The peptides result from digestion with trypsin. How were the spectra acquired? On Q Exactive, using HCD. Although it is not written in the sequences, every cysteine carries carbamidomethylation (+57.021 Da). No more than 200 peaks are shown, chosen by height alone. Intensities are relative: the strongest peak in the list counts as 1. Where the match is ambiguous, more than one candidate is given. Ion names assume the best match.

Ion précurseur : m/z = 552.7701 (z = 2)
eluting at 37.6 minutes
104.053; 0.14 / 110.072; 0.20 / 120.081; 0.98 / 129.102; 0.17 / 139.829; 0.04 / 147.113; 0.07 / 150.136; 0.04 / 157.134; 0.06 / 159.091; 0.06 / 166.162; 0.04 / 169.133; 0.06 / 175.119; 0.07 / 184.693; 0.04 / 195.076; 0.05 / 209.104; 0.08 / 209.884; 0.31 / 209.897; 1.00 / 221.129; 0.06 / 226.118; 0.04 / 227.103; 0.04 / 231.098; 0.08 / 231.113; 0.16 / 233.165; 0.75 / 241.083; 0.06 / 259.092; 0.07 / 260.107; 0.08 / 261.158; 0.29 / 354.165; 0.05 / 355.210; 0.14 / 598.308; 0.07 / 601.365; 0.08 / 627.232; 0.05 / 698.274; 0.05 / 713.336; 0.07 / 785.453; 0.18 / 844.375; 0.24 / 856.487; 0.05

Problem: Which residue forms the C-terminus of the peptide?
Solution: That is lysine (K).

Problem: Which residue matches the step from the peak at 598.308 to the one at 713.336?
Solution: A residue mass of 115.027, that of aspartate (D), matches the observed gap of 115.028.

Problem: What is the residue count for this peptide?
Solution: A total of 9 residues.

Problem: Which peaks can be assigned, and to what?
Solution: 104.053 [immonium M], 110.072 [immonium H], 120.081 [immonium F], 129.102 [y1-H2O], 147.113 [y1], 159.091 [immonium W], 209.104 [internal HA], 233.165 [a2], 261.158 [b2], 355.210 [y3], 598.308 [y5], 713.336 [y6], 844.375 [y7]

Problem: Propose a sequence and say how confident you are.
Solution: FIMDGWHAK 0.99

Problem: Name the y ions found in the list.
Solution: y1, y3, y5, y6 and y7.

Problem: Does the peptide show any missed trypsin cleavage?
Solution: No missed sites.